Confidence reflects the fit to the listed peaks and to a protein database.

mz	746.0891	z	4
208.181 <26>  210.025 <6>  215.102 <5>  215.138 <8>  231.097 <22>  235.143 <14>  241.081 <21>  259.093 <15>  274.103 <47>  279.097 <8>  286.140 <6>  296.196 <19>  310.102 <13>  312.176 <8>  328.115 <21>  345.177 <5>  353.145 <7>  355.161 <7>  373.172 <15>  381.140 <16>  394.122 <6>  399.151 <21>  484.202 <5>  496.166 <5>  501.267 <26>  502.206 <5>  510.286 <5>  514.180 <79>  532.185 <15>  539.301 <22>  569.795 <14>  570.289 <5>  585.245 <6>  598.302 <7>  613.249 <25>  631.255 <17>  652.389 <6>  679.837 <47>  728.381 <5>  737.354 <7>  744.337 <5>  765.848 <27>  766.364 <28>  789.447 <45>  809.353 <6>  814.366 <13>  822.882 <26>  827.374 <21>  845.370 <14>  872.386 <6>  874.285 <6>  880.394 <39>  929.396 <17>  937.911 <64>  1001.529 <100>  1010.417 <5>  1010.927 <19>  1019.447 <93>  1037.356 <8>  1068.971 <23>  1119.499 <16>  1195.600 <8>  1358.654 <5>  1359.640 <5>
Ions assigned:
y2 +HR 312.176
y4 +QV 539.301
y5 +I 652.389
y6 +H 789.447
y8 +PD 1001.529
y8^2+ 501.267
y9^2+ +H 569.795
y10 +G 1195.600
y10^2+ 598.302
y11 +Y 1358.654
y11^2+ 679.837
y12^2+ +D 737.354
y14^2+ +NG 822.882
y15^2+ +D 880.394
y16^2+ +D 937.911
y17^2+ +Y 1019.447
y18^2+ +V 1068.971
y19^2+ +T 1119.499
b2 +EE 259.093
b5 +SAD 532.185
b6 +V 631.255
b7 +L 744.337
y14-NH3^2+ 814.366
y16-NH3^2+ 929.396
y17-NH3^2+ 1010.927
b2-H2O 241.081
b3-H2O 328.115
b4-H2O 399.151
b5-H2O 514.180
b6-H2O 613.249
b8-H2O 827.374
a2 231.097
internal-DV 215.102
internal-LT 215.138
internal-SAD 274.103
internal-YD 279.097
internal-ADV 286.140
internal-SADV 373.172
internal-YDD 394.122
Match: EESADVLTVYDDNGDYGHPDHIQVHR (prob. 99%)
PTMs: none; Mass error: +1.7 ppm; Bond coverage: 18 of 25; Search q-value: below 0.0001; Protein's organism: Amycolatopsis mediterranei; Measured neutral mass: 2980.327 Da; Residues whose order the peaks leave open: S3-D5, N13-G14, P19-D20, Q23-V24, H25-R26

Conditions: Sample source (organism): Amycolatopsis mediterranei S699. Conditions of this sample: material: cells. Protein cleavage by trypsin. Measurements were performed with Q Exactive as the instrument.